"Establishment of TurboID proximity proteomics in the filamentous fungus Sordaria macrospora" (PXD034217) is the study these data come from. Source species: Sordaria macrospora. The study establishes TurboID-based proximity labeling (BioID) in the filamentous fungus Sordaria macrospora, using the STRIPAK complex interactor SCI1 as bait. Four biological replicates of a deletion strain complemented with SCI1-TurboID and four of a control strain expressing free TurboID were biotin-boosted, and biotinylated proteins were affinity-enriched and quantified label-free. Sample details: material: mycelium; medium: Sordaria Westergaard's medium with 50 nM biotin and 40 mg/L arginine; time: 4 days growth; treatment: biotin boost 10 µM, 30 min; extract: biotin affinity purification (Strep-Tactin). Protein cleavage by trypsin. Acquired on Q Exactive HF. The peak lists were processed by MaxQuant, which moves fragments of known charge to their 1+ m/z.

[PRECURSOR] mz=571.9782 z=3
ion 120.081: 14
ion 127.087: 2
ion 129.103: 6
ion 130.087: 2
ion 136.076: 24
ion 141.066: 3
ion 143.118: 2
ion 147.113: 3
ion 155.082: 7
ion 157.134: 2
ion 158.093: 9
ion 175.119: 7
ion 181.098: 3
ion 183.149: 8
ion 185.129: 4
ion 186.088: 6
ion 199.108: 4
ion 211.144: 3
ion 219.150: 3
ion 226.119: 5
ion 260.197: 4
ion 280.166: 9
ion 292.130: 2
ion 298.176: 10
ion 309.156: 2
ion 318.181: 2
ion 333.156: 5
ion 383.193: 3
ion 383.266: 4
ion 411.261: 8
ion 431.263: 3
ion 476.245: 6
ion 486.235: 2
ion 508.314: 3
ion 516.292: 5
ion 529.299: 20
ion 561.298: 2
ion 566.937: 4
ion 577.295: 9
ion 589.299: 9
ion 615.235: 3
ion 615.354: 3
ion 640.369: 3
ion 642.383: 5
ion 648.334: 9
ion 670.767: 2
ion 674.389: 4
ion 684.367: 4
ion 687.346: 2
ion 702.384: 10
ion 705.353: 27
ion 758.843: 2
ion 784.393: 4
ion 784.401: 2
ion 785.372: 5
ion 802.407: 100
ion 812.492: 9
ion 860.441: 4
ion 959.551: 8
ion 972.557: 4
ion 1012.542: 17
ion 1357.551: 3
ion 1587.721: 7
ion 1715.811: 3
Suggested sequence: AGYPTVIPIPGATTAER
Assignment confidence: very strong
Modified residues: none; Calculated mass: 1712.9097 Da; Error: +1.8 ppm; Matched intensity: 65%; Residues the ladder does not order: A1-Y3, P4-V6, P8-I9, T14-E16
Peak labels: 127.087 int. PG-28, 136.076 immonium Y, 155.082 int. PG, 158.093 y1-17, 175.119 y1, 181.098 int. PT-18, 183.149 int. IP-28, 199.108 int. PT, 211.144 int. IP, 226.119 int. PGA, 280.166 int. PTV-18, 292.130 b3, 298.176 int. PTV, 411.261 int. PTVI, 476.245 y4, 508.314 int. PTVIP, 577.295 y5, 589.299 b6, 648.334 y6, 674.389 a7, 684.367 b7-18, 687.346 y7-18, 702.384 b7, 705.353 y7, 784.393 y8-18, 802.407 y8, 1012.542 y10